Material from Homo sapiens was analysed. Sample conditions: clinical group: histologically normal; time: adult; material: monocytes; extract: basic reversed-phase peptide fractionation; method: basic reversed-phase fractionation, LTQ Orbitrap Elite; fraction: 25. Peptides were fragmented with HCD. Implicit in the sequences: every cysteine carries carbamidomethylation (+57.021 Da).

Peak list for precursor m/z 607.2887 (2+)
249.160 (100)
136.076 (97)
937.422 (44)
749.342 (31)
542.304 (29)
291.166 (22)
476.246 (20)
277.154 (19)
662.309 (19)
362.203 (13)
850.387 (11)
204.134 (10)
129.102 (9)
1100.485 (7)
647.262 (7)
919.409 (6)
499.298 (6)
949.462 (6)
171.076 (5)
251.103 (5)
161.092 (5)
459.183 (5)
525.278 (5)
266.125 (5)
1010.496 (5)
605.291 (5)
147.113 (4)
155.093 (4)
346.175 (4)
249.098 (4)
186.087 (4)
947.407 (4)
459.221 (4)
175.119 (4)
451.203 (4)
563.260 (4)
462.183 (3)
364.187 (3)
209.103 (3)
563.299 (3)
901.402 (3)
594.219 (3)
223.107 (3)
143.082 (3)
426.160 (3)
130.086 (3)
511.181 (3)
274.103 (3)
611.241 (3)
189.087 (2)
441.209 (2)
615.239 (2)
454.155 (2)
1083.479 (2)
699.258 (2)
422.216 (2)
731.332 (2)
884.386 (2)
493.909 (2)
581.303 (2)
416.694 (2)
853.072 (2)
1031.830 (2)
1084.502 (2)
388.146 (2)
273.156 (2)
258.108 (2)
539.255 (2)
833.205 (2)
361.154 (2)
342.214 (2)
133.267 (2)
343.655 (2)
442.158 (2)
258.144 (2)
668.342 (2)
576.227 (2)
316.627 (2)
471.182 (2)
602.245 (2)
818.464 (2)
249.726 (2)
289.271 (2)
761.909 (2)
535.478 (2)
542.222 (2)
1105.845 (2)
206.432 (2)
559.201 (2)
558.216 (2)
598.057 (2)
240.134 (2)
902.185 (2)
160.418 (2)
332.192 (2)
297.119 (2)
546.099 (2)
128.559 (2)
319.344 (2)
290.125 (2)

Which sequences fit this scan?
1. LYSTSGENASGK	99%

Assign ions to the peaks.
- 129.102: y(1)-H2O
- 130.086: y(1)-NH3
- 136.076: immonium Y
- 147.113: y(1)
- 161.092: int(ST-CO)
- 171.076: int(ST-H2O)
- 186.087: int(NA)
- 189.087: int(ST)
- 204.134: y(2)
- 223.107: int(YS-CO)
- 249.160: a(2)
- 251.103: int(YS)
- 273.156: y(3)-H2O
- 274.103: int(SGE)
- 277.154: b(2)
- 291.166: y(3)
- 346.175: b(3)-H2O
- 362.203: y(4)
- 364.187: b(3)
- 388.146: int(SGEN)
- 416.694: y(9)-H2O++
- 459.221: y(5)-NH3
- 476.246: y(5)
- 605.291: y(6)
- 662.309: y(7)
- 731.332: y(8)-H2O
- 749.342: y(8)
- 850.387: y(9)
- 919.409: y(10)-H2O
- 937.422: y(10)
- 1100.485: y(11)

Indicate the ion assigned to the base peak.
The peak at m/z 249.160 belongs to a(2), i.e. the first 2 residues (LY), charge 1+, minus CO.

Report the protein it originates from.
Myoferlin (MYOF, Q9NZM1), residues 797 to 808.